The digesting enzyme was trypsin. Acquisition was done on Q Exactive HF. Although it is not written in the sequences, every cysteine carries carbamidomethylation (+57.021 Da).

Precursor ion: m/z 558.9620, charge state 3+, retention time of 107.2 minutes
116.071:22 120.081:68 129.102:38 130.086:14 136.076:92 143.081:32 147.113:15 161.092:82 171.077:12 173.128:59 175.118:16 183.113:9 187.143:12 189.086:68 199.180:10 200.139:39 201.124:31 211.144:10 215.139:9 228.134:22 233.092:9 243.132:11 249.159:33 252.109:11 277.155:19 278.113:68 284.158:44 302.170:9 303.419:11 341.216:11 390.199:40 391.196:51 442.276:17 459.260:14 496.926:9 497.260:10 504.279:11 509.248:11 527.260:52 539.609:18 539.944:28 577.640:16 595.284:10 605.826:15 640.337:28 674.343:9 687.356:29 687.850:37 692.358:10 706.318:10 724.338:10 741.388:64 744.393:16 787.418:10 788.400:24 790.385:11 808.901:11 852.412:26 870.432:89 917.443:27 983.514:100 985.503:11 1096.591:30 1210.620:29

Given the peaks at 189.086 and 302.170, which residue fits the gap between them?
The separation is 113.084, consistent with leucine or isoleucine (L/I) at residue mass 113.084.

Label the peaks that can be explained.
y_1 (147.113); y_3 (390.199); y_4 (527.260); y_5 (640.337); y_6 (741.388); y_7 (870.432); y_8 (983.514); y_9 (1096.591); y_10 (1210.620); y_10++ (605.826); y_11++ (687.356); y_13++ (787.418); b_2 (189.086); b_3 (302.170); b_6 (692.358); y_1-H2O (129.102); y_1-NH3 (130.086); y_4-H2O (509.248); y_7-H2O (852.412); b_2-H2O (171.077); b_3-H2O (284.158); b_6-H2O (674.343); a_2 (161.092); int(SL-CO) (173.128); int(SL-H2O) (183.113); int(TL-CO) (187.143); int(NL-CO) (200.139); int(SL) (201.124); int(TL) (215.139); int(NL) (228.134); int(LE) (243.132); int(LY-CO) (249.159); int(HN) (252.109); int(LY) (277.155); int(YN) (278.113); int(NLL) (341.216); int(LYN) (391.196); int(LYNL) (504.279); imm Y (136.076)

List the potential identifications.
1. TSLYNLLETLHNEK (prob. 0.99)

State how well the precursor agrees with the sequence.
The mass error is +1.0 ppm, as the calculated m/z is 558.9614.

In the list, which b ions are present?
b2, b3 and b6.

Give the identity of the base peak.
The annotation at m/z 983.514 is y_8, which stands for the last 8 residues (LETLHNEK), charge 1+.